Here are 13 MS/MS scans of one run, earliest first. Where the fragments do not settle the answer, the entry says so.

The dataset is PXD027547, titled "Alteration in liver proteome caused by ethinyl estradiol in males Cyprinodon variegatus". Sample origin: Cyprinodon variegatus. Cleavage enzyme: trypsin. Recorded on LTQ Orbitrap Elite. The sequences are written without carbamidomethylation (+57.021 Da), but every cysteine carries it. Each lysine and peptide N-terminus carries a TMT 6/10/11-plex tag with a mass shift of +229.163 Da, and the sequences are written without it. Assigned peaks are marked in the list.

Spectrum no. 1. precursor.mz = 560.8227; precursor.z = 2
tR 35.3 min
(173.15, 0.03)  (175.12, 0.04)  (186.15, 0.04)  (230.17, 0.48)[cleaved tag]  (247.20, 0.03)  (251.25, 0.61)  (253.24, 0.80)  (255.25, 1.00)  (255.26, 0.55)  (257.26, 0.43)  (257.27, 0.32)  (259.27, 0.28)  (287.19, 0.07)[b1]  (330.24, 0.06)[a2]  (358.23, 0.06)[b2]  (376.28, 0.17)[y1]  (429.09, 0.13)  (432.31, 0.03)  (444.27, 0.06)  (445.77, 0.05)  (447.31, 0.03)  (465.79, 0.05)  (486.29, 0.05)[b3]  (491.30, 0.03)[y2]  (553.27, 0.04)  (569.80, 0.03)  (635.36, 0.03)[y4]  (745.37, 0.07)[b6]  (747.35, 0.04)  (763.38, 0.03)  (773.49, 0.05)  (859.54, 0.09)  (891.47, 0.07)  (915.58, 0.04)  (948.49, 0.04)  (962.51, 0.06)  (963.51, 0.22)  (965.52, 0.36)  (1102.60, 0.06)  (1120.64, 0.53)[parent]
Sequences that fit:
  GAQGSDK (strong, 90%)
Monoisotopic mass: 1119.6290 Da
Mass error: +1.7 ppm
Intensity explained: 22%
Bonds covered: 5 of 6
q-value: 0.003
Protein's organism: Cyprinodon variegatus
Order not fixed by the main ion series: G4-S5

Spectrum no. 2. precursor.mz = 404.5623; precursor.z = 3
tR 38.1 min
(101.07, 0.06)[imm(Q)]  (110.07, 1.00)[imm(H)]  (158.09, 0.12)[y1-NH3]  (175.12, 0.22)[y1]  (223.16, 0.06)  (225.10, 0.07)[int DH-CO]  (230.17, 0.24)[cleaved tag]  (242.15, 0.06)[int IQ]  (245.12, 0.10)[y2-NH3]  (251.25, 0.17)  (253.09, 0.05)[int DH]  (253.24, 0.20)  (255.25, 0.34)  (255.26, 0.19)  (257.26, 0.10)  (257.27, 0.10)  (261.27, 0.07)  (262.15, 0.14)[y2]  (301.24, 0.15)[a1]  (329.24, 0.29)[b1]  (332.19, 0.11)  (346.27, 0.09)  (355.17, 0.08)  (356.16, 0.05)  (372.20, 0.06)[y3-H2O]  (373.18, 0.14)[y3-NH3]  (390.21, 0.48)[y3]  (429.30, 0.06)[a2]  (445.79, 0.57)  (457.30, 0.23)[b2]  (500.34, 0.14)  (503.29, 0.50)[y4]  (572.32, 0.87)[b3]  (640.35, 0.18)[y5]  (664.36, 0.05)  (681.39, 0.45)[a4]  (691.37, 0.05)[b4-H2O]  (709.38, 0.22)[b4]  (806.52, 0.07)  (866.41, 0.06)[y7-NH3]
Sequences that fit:
  VQDHIQSR (very strong, 99%)
Monoisotopic mass: 1210.6621 Da
Mass error: +2.4 ppm
Intensity explained: 71%
Bonds covered: 7 of 7
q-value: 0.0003
Order not fixed by the main ion series: none

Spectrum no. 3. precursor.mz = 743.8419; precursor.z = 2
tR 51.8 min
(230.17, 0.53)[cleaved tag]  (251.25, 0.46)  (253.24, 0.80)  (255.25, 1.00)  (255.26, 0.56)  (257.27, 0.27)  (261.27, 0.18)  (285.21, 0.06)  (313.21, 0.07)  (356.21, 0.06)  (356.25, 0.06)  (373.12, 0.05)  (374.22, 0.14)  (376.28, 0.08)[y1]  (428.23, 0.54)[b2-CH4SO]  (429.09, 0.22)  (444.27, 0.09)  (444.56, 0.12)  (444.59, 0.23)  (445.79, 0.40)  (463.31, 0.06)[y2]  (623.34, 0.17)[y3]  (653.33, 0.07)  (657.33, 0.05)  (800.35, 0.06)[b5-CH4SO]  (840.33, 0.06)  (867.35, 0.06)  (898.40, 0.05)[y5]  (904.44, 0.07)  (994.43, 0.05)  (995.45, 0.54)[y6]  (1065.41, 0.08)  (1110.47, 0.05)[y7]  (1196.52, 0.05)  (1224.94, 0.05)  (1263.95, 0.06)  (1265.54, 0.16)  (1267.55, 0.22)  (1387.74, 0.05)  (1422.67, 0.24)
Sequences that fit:
  M[+15.9949]DPCDCSK (strong, 90%)
Monoisotopic mass: 1485.6668 Da
Mass error: +1.7 ppm
Intensity explained: 26%
Bonds covered: 6 of 7
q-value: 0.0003
Protein's organism: Cyprinodon variegatus
Order not fixed by the main ion series: C4-D5

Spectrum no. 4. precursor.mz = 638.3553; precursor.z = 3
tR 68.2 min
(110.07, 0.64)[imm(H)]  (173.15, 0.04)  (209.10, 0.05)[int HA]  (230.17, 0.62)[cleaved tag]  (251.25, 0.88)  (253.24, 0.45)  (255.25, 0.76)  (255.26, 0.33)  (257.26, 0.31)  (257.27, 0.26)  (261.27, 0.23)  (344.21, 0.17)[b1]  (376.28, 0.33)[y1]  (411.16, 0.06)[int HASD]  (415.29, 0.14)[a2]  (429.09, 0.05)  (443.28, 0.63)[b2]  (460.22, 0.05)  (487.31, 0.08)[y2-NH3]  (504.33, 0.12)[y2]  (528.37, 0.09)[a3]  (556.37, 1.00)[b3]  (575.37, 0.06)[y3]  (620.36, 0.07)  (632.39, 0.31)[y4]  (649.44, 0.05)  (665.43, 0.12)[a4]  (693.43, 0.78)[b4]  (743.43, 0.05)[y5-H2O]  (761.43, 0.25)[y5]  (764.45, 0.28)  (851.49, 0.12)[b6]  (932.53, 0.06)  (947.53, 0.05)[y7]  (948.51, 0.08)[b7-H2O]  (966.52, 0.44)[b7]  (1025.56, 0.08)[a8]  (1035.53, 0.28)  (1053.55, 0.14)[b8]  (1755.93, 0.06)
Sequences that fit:
  NVIHASDSVEGAQK (very strong, 99%)
Monoisotopic mass: 1912.0420 Da
Mass error: +1.1 ppm
Intensity explained: 61%
Bonds covered: 12 of 13
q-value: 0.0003
Protein's organism: Cyprinodon variegatus
Order not fixed by the main ion series: A5-S6

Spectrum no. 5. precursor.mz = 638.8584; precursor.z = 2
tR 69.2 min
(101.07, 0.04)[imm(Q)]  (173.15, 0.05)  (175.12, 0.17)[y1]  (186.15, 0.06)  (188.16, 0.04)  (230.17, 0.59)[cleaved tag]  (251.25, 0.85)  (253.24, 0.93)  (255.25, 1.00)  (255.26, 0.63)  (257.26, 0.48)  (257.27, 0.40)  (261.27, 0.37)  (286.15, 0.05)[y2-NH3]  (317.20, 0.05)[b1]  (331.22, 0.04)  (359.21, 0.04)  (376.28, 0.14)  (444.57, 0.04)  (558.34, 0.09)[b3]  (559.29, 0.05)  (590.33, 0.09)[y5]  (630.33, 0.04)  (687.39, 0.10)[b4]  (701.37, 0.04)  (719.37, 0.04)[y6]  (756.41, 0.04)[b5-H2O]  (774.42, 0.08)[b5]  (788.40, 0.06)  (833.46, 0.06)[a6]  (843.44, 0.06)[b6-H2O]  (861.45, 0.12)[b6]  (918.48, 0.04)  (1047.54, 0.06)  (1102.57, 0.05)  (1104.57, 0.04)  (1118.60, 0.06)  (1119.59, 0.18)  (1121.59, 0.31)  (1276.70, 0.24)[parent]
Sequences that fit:
  SQLESSLQR (strong, 90%)
Monoisotopic mass: 1275.6986 Da
Mass error: +2.9 ppm
Intensity explained: 23%
Bonds covered: 6 of 8
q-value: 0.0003
Protein's organism: Cyprinodon variegatus
Order not fixed by the main ion series: Q2-L3, L7-Q8

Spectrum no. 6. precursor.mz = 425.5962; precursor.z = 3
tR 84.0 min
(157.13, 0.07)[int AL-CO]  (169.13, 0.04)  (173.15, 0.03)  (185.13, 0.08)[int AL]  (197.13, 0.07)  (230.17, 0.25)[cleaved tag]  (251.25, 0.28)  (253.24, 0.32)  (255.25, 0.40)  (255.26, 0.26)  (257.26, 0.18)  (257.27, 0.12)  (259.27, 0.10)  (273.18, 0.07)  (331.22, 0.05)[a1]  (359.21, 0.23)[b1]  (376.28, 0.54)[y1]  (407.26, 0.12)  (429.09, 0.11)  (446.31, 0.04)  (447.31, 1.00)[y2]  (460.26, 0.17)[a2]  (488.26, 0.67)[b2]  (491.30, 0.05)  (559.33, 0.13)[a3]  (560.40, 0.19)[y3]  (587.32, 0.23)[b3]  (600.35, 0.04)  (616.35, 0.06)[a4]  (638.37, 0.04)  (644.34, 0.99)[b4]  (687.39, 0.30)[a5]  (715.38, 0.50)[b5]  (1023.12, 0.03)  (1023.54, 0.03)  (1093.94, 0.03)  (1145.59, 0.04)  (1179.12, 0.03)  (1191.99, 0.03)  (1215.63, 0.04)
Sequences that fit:
  EEVGALAK (very strong, 99%)
Monoisotopic mass: 1273.7647 Da
Mass error: +1.6 ppm
Intensity explained: 69%
Bonds covered: 7 of 7
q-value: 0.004
Protein's organism: Cyprinodon variegatus
Order not fixed by the main ion series: none

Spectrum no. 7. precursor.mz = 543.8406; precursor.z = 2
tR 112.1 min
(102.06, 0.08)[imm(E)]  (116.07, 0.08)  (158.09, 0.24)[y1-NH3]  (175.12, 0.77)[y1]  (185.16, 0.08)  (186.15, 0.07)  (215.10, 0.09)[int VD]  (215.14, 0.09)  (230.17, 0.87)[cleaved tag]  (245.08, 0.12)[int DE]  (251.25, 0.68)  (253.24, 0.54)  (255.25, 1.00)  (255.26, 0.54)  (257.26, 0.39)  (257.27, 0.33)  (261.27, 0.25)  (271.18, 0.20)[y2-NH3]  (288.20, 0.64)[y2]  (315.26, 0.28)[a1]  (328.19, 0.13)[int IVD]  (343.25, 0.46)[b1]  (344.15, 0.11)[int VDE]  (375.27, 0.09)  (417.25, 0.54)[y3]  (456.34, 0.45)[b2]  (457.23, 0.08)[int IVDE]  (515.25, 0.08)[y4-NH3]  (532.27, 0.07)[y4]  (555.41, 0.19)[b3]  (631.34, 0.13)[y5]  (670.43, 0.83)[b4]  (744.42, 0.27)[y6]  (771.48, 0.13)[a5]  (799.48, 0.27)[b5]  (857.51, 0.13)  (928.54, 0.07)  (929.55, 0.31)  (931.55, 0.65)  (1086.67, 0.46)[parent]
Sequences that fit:
  IIVDELR (moderate, 75%)
  ILVDELR (very weak, 25%)
These differ only by I and L, which have the same mass.

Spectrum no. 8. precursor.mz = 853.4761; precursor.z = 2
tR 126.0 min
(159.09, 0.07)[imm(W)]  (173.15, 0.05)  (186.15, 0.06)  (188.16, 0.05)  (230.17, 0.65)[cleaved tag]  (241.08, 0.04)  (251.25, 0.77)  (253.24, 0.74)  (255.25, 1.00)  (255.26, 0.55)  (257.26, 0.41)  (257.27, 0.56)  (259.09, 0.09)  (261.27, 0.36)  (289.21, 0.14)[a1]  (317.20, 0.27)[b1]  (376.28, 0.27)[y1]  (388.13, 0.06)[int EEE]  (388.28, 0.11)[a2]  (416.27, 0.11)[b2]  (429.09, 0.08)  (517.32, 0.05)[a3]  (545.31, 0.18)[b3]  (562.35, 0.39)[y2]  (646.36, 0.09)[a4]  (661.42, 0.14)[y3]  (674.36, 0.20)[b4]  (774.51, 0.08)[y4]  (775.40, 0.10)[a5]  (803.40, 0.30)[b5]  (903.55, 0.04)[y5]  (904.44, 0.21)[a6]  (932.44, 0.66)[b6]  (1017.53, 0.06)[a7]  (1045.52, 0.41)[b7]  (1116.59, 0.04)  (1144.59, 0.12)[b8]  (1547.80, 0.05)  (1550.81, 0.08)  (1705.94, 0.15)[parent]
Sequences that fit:
  SVEEEELVWK (very strong, 99%)
Monoisotopic mass: 1704.9340 Da
Mass error: +2.1 ppm
Intensity explained: 50%
Bonds covered: 9 of 9
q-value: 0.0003
Order not fixed by the main ion series: none

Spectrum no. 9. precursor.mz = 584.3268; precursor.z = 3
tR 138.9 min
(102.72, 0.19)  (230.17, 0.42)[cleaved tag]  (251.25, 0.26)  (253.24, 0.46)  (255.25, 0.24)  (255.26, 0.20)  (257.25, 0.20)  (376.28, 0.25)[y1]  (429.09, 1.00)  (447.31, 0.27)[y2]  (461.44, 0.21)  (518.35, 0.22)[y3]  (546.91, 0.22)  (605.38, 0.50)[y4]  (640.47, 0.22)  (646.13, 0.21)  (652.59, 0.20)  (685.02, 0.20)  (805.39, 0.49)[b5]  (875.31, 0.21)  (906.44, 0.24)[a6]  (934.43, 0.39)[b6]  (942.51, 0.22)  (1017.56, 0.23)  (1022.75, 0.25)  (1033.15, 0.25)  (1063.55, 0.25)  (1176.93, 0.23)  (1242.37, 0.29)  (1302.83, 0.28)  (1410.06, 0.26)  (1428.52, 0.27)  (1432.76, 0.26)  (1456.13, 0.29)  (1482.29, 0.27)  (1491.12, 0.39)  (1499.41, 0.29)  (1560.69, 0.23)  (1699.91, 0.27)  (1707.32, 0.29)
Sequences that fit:
  EISMDEVISAAK (very strong, 99%)
Monoisotopic mass: 1749.9588 Da
Mass error: -0.1 ppm
Intensity explained: 24%
Bonds covered: 6 of 11
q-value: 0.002
Order not fixed by the main ion series: E1-D5, V7-I8

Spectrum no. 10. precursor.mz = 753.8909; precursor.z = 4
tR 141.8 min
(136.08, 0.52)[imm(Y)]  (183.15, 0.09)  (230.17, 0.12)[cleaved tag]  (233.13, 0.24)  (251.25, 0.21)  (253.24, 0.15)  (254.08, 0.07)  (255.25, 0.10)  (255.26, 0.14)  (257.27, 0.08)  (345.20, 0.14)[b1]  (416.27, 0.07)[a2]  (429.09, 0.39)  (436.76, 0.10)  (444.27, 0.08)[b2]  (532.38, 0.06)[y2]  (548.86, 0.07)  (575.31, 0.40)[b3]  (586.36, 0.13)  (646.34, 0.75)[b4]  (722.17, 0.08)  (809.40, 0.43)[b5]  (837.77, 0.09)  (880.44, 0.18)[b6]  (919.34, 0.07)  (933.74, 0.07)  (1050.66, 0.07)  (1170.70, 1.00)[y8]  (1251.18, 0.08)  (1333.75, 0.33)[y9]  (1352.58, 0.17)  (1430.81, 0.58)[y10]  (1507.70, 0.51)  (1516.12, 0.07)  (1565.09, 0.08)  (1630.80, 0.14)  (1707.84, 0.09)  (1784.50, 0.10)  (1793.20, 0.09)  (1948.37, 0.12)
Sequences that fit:
  DVMAYANEGDSSLPYPIIADEKR (strong, 90%)
Monoisotopic mass: 3011.5316 Da
Mass error: +1.0 ppm
Intensity explained: 57%
Bonds covered: 10 of 22
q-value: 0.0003
Protein's organism: Cyprinodon variegatus
Order not fixed by the main ion series: N7-L13, P16-E21, K22-R23

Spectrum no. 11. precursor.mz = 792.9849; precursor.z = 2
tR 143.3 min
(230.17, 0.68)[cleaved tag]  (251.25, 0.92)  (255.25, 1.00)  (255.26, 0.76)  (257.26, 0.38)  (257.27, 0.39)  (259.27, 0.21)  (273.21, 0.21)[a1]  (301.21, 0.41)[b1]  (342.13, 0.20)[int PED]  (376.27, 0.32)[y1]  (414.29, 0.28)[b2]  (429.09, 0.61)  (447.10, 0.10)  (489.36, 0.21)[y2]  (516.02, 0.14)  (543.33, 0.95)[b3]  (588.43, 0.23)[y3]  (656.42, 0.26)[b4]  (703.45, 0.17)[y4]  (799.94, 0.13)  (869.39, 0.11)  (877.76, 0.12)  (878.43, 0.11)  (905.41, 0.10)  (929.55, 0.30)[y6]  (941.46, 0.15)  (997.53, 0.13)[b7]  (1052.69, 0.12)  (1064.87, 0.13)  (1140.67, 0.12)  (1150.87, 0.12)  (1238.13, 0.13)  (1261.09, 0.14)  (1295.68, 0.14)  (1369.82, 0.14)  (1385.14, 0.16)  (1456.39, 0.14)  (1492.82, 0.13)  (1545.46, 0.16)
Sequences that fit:
  ALELPEDVIK (very strong, 99%)
Monoisotopic mass: 1583.9540 Da
Mass error: +0.8 ppm
Intensity explained: 39%
Bonds covered: 8 of 9
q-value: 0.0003
Protein's organism: Cyprinodon variegatus
Order not fixed by the main ion series: P5-E6

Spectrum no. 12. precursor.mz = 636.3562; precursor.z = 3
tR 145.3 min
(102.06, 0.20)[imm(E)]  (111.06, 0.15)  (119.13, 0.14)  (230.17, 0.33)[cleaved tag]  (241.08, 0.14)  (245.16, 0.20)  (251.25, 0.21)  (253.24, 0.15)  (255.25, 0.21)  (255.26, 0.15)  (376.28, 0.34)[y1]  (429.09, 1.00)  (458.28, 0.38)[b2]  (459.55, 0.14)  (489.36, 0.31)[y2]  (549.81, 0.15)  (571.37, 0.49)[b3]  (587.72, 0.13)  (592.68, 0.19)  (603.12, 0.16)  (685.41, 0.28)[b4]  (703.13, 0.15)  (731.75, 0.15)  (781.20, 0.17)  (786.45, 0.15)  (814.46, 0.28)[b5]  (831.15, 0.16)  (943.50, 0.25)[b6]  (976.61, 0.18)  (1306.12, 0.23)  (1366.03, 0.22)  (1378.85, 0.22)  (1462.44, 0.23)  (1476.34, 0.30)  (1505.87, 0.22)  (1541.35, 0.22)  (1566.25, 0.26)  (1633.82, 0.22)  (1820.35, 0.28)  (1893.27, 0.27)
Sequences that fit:
  DIINEEEAQFLK (very strong, 99%)
Monoisotopic mass: 1906.0453 Da
Mass error: +0.8 ppm
Intensity explained: 30%
Bonds covered: 7 of 11
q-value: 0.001
Protein's organism: Cyprinodon variegatus
Order not fixed by the main ion series: D1-I2, E7-F10

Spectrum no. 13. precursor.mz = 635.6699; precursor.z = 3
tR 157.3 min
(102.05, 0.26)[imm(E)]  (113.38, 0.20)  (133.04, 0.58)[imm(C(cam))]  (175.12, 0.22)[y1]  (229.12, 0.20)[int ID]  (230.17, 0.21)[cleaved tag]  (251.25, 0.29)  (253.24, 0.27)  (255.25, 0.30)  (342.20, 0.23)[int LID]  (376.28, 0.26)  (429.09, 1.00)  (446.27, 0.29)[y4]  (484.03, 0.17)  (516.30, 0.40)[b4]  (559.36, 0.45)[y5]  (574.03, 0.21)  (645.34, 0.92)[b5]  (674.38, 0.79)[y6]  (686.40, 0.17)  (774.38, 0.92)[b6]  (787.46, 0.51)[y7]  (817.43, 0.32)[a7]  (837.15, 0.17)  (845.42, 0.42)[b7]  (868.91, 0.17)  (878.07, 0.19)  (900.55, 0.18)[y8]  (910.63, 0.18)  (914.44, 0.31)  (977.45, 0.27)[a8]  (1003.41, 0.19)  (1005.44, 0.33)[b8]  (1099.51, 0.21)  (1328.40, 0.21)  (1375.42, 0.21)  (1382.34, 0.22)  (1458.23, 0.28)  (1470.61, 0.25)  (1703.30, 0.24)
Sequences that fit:
  GAGTEEACLIDILASR (very strong, 99%)
Monoisotopic mass: 1903.9876 Da
Mass error: +0.1 ppm
Intensity explained: 57%
Bonds covered: 10 of 15
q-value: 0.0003
Order not fixed by the main ion series: G1-T4, L13-S15